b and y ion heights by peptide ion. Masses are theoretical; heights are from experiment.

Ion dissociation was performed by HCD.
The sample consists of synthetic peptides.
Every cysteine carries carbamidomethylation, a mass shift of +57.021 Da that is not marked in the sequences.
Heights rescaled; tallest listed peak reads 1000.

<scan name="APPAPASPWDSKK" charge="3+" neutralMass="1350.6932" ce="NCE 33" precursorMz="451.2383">
<mass_to_charge>147.113 169.097 266.150 337.187 362.240 380.703 424.219 434.240 477.267 505.277 508.264 592.309 663.346 760.399 847.431 918.468 1015.521</mass_to_charge>
<abundance>667 911 207 1000 207 693 289 124 423 354 538 180 356 685 182 125 124</abundance>
<ion>"y1" "b2" "b3" "b4" "y3" "y6^2" "y7^2" "b5" "y4" "b6" "y9^2" "b7" "y5" "y6" "y7" "y8" "y9"</ion>
</scan>

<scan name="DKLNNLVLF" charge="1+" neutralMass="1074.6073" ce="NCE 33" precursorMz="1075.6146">
<mass_to_charge>166.086 244.129 279.170 357.213 471.256 585.299 698.383 797.452 910.536</mass_to_charge>
<abundance>109 353 130 381 521 420 888 1000 395</abundance>
<ion>"y1" "b2" "y2" "b3" "b4" "b5" "b6" "b7" "b8"</ion>
</scan>

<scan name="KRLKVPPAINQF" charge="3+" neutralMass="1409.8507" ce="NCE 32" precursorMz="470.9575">
<mass_to_charge>166.086 285.203 294.145 313.229 361.755 410.282 445.800 502.342 526.382 559.364 623.393 625.451 722.504 890.593 1003.677 1117.720</mass_to_charge>
<abundance>542 22 22 71 167 59 1000 605 70 515 284 272 60 85 37 26</abundance>
<ion>"y1" "b2" "y2" "b5^2" "b6^2" "b7^2" "b8^2" "b9^2" "b4" "b10^2" "b11^2" "b5" "b6" "b8" "b9" "b10"</ion>
</scan>

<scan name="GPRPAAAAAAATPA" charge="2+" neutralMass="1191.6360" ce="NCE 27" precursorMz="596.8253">
<mass_to_charge>155.081 187.108 288.155 311.177 311.183 346.696 359.193 382.214 417.733 453.251 501.267 503.775 550.310 552.301 621.347 692.384 763.421 834.458 905.495 1006.543</mass_to_charge>
<abundance>3 1000 121 10 10 36 3 246 501 312 3 289 11 10 16 33 66 81 142 630</abundance>
<ion>"b2" "y2" "y3" "b7^2" "b3" "b8^2" "y4" "b9^2" "b10^2" "b11^2" "y6" "b12^2" "b6" "b13^2" "b7" "b8" "b9" "b10" "b11" "b12"</ion>
</scan>

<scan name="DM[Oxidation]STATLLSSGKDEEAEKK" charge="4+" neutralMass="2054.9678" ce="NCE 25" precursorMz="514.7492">
<mass_to_charge>147.113 238.147 263.070 275.208 350.102 403.198 440.893 475.287 478.588 512.270 517.262 522.186 535.949 560.778 569.632 598.642 604.294 604.795 623.234 660.836 717.378 736.318 767.902 803.420</mass_to_charge>
<abundance>32 14 71 28 19 81 118 20 47 21 72 27 15 204 26 170 1000 530 95 382 52 127 41 60</abundance>
<ion>"y1" "y4^2" "b2" "y2" "b3" "y11^3" "y12^3" "y4" "y13^3" "y14^3" "y9^2" "b5" "y15^3" "y10^2" "y16^3" "y17^3" "y11^2" "b12^2" "b6" "y12^2" "y13^2" "b7" "y14^2" "y15^2"</ion>
</scan>

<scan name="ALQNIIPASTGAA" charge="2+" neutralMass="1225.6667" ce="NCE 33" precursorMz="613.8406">
<mass_to_charge>161.092 185.128 218.114 313.187 319.161 406.193 427.230 477.230 540.314 574.283 653.398 687.367 914.494</mass_to_charge>
<abundance>179 156 51 150 59 63 331 27 523 1000 190 165 42</abundance>
<ion>"y2" "b2" "y3" "b3" "y4" "y5" "b4" "y6" "b5" "y7" "b6" "y8" "y10"</ion>
</scan>

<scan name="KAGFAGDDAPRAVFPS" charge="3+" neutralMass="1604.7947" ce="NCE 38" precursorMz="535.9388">
<mass_to_charge>106.050 200.139 203.103 238.137 257.161 324.161 350.171 404.229 475.266 532.288 543.770 579.289 628.823 647.315 676.378 702.357 762.342 773.430 833.379 930.432 1074.521 1157.570 1256.638</mass_to_charge>
<abundance>7 64 1000 2 41 2 26 48 47 14 113 159 277 43 3 106 77 34 19 25 9 7 16</abundance>
<ion>"y1" "b2" "y2" "b5^2" "b3" "b7^2" "y3" "b4" "b5" "b6" "b11^2" "b12^2" "b13^2" "b7" "y6" "b14^2" "b8" "y7" "b9" "b10" "y10" "b12" "b13"</ion>
</scan>

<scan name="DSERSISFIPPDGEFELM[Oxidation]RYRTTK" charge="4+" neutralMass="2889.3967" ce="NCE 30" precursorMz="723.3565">
<mass_to_charge>147.113 362.203 388.183 461.717 488.210 518.259 586.954 619.305 657.000 688.326 773.888 775.358 831.401 879.928 922.427 928.454 971.509 1035.510</mass_to_charge>
<abundance>70 9 14 41 11 22 52 1000 15 14 74 91 68 298 422 690 25 343</abundance>
<ion>"y1" "y8^3" "b7^2" "b8^2" "b4" "b9^2" "y14^3" "y15^3" "y16^3" "b6" "y12^2" "b7" "y13^2" "y14^2" "b8" "y15^2" "y7" "b9"</ion>
</scan>

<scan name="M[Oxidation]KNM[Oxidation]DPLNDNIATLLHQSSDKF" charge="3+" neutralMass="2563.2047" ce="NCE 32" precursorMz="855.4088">
<mass_to_charge>166.086 276.138 294.181 390.181 583.272 603.250 623.825 652.243 659.792 680.367 711.331 848.390 862.380 956.992 961.474 1074.558 1175.605 1246.643</mass_to_charge>
<abundance>464 574 517 247 354 512 204 772 466 217 268 899 284 381 665 405 941 1000</abundance>
<ion>"y1" "b2" "y2" "b3" "y5" "b10^2" "y11^2" "b5" "b11^2" "y12^2" "y6" "y7" "b7" "y17^2" "y8" "y9" "y10" "y11"</ion>
</scan>

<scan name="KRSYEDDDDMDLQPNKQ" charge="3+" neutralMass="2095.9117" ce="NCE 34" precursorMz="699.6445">
<mass_to_charge>147.076 195.111 243.637 275.171 285.203 389.214 390.188 447.701 486.267 505.215 535.299 562.728 614.326 628.248 664.341 685.762 727.410 742.304 779.368 806.333 842.437 894.395 973.477 1009.422 1124.449 1255.490 1370.516</mass_to_charge>
<abundance>481 26 50 372 41 140 60 97 1000 152 26 539 33 51 131 557 57 90 182 57 107 128 38 100 228 29 139</abundance>
<ion>"y1" "y3^2" "y4^2" "y2" "b2" "y3" "b6^2" "b7^2" "y4" "b8^2" "b4" "b9^2" "y5" "b10^2" "b5" "b11^2" "y6" "b12^2" "b6" "b13^2" "y7" "b7" "y8" "b8" "b9" "b10" "b11"</ion>
</scan>

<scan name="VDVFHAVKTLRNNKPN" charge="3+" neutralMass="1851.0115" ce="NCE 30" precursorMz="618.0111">
<mass_to_charge>133.061 215.103 230.114 314.171 542.815 586.294 592.349 598.298 627.867 669.336 696.397 768.404 769.931 811.960 819.465 876.979</mass_to_charge>
<abundance>419 379 1000 411 85 59 218 209 588 83 740 78 488 708 232 270</abundance>
<ion>"y1" "b2" "y2" "b3" "y9^2" "y5" "y10^2" "b5" "y11^2" "b6" "y12^2" "b7" "y13^2" "b14^2" "y14^2" "y15^2"</ion>
</scan>

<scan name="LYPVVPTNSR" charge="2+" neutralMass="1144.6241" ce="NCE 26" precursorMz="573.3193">
<mass_to_charge>175.119 262.151 277.155 287.651 337.185 374.207 435.246 473.276 477.242 516.777 572.344 574.294 673.363 772.431 869.484 1032.547</mass_to_charge>
<abundance>1 1 62 7 26 10 1000 10 4 32 16 368 159 35 220 1</abundance>
<ion>"y1" "y2" "b2" "y5^2" "y6^2" "b3" "y8^2" "b4" "y4" "y9^2" "b5" "y5" "y6" "y7" "y8" "y9"</ion>
</scan>

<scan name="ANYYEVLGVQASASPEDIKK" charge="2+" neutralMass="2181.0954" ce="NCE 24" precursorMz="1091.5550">
<mass_to_charge>147.113 186.087 275.208 349.151 388.292 503.319 641.257 729.414 740.325 816.446 853.409 887.483 910.430 974.515 999.015 1009.499 1045.552 1056.036 1173.611 1272.679 1329.701 1442.785 1453.696 1541.853 1670.896</mass_to_charge>
<abundance>103 84 169 146 166 89 247 460 438 152 194 84 214 219 134 380 235 83 509 141 1000 396 86 137 115</abundance>
<ion>"y1" "b2" "y2" "b3" "y3" "y4" "b5" "y6" "b6" "y7" "b7" "y8" "b8" "y9" "y18^2" "b9" "y10" "y19^2" "y11" "y12" "y13" "y14" "b14" "y15" "y16"</ion>
</scan>

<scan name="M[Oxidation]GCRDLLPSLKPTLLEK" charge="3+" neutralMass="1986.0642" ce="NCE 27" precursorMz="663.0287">
<mass_to_charge>147.113 276.155 318.615 350.716 375.157 389.239 414.763 431.699 471.305 480.225 502.324 514.821 521.196 523.742 563.348 580.284 603.371 619.890 636.223 644.331 676.432 692.857 700.424 743.381 749.307 799.923 828.519 856.465 862.391 920.522 920.987 941.603 1028.635 1046.476 1125.688 1159.560 1287.655 1351.856</mass_to_charge>
<abundance>177 95 39 29 180 43 60 144 22 56 12 25 10 52 1000 18 17 46 86 30 53 7 690 11 299 35 140 40 797 12 88 52 80 63 303 192 17 6</abundance>
<ion>"y1" "y2" "b5^2" "y6^2" "b6^2" "y3" "y7^2" "b7^2" "y8^2" "b8^2" "y4" "y9^2" "b4" "b9^2" "y10^2" "b10^2" "y5" "y11^2" "b5" "b11^2" "y12^2" "b12^2" "y6" "b13^2" "b6" "b14^2" "y7" "b15^2" "b7" "y16^2" "b16^2" "y8" "y9" "b9" "y10" "b10" "b11" "y12"</ion>
</scan>